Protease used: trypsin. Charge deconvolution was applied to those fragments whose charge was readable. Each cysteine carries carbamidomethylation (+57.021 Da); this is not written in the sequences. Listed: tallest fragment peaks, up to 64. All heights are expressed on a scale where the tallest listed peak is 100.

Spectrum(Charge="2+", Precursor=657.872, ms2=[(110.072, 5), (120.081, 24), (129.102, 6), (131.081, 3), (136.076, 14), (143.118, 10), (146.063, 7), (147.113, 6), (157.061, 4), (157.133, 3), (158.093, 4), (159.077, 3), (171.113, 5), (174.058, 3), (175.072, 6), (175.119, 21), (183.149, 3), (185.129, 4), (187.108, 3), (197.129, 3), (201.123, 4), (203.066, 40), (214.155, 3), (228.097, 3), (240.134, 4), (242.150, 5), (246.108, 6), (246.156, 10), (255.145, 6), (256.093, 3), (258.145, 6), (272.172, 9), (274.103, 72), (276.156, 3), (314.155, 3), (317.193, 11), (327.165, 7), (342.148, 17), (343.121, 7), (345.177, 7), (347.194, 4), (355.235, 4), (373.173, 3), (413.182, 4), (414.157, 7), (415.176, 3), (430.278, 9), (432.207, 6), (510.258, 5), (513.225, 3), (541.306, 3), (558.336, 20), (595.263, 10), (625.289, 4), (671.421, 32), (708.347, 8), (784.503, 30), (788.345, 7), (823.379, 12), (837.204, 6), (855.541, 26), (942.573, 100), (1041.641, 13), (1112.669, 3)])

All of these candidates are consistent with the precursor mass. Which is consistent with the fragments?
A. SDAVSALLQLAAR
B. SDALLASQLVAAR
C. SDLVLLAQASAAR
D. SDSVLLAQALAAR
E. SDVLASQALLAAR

It is A, SDAVSALLQLAAR.

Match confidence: 99%
Peak identities: 131.08 internal SA-CO; 143.12 internal AV-CO; 157.13 internal AL-CO; 158.09 y1-NH3; 159.08 internal SA; 171.11 internal AV; 175.07 a2; 175.12 y1; 185.13 internal AL; 187.11 internal VS; 203.07 b2; 214.16 internal LQ-CO; 240.13 internal AVS-H2O; 242.15 internal LQ; 246.11 a3; 246.16 y2; 256.09 b3-H2O; 258.15 internal AVS; 274.10 b3; 317.19 y3; 345.18 a4; 355.24 internal LLQ; 373.17 b4; 430.28 y4; 513.23 b6-H2O; 541.31 y5-NH3; 558.34 y5; 671.42 y6; 784.50 y7; 855.54 y8; 942.57 y9; 1041.64 y10; 1112.67 y11